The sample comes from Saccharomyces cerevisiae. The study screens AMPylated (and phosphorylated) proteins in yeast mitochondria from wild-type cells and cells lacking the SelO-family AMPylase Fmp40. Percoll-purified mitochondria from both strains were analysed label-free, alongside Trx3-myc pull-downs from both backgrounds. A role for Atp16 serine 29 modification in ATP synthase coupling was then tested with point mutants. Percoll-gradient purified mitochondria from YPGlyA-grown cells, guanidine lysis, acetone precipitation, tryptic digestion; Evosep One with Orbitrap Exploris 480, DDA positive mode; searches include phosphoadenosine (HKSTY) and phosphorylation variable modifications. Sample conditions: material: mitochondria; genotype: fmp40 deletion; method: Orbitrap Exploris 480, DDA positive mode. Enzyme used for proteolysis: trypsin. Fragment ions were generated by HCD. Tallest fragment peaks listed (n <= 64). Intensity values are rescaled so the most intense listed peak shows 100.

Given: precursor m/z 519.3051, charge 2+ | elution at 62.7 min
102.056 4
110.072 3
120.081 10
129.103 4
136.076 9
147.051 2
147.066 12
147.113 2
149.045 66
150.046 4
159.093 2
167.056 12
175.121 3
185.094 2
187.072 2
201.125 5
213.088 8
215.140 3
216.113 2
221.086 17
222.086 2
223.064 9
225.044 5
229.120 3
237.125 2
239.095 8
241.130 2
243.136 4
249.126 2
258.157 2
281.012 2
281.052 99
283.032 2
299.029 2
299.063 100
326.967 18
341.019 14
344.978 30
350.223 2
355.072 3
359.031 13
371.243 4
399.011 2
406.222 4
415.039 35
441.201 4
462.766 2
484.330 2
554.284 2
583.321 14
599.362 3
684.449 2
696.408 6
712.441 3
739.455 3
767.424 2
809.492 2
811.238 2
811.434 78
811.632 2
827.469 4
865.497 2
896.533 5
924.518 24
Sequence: LLPDDLIT[Dehydrated]R (90%)
Formula: C47H80N12O14
Organism: Saccharomyces cerevisiae
Assignments: 175.121 y1, 258.157 y2, 371.243 y3, 484.330 y4, 599.362 y5, 811.434 y7, 406.222 y7++, 924.518 y8, 462.766 y8++, 554.284 b5, 241.130 y2-NH3